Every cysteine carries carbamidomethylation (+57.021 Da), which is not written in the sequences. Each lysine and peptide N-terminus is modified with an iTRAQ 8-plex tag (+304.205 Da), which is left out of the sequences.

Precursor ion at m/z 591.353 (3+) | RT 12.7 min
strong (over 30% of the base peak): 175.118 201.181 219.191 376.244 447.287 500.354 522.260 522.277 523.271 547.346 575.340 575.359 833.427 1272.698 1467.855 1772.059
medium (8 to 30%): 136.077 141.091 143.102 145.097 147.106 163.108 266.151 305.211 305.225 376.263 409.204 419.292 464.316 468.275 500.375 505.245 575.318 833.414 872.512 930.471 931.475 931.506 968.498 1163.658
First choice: YKQEDIVLR
ID confidence: fairly high, 90%
PTMs: only the fixed ones | Calculated monoisotopic mass: 1771.0453 Da
Peak assignments: immonium Y at 136.077, y1+ at 175.118, cleaved tag at 305.211, b1+ at 468.275, y4+ at 500.354, b5+ at 1272.698, b7-NH3+ at 1467.855, p+ at 1772.059

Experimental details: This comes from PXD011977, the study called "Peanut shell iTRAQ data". In terms of species, the sample is from Arachis hypogaea. Experimental condition: run type: fraction series; material: shell; extract: high-pH reversed-phase peptide fraction; itraq channels: mixed treatment conditions. Proteins were digested with trypsin. Acquisition instrument: TripleTOF 5600.